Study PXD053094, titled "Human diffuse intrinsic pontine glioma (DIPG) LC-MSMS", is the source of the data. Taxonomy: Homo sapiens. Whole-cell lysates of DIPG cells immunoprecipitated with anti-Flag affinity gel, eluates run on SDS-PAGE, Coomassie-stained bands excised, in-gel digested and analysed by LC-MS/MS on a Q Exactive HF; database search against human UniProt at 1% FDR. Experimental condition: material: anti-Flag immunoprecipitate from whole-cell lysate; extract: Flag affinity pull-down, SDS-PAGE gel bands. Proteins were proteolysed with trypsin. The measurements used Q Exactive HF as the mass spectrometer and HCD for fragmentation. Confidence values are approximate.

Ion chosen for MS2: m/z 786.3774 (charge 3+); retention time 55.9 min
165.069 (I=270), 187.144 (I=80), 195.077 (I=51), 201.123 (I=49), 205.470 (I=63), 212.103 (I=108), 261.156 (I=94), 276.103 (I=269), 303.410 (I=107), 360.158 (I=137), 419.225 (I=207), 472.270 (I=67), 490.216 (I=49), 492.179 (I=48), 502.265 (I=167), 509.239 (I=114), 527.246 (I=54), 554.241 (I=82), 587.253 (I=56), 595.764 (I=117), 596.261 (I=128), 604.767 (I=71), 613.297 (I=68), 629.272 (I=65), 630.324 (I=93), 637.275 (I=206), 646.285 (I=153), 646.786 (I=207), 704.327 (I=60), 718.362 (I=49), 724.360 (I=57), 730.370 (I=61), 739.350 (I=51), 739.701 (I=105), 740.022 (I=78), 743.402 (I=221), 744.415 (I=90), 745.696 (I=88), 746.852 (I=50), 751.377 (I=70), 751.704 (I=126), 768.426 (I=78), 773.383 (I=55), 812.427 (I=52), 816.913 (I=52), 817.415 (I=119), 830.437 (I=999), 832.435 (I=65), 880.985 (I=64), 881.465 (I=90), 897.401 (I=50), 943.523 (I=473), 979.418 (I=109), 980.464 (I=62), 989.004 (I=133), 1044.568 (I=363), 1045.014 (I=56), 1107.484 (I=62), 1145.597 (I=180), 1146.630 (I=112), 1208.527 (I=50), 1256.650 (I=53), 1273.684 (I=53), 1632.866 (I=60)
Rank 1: M[Oxidation]QTDKPFDQTTISLQMGTNKG 75% or none of these 25%
Peak annotations: y4 = 419.225, b2 +M[Oxidation]Q = 276.103, b4 +TD = 492.179, b8 = 979.418, b8²⁺ = 490.216, b9 +Q = 1107.484, b9²⁺ = 554.241, b10 +T = 1208.527, b10²⁺ = 604.767, b2-CH4SO = 212.103, b10-H2O²⁺ = 595.764, b10-NH3²⁺ = 596.261, b11-H2O²⁺ = 646.285, b11-NH3²⁺ = 646.786, internal PFD = 360.158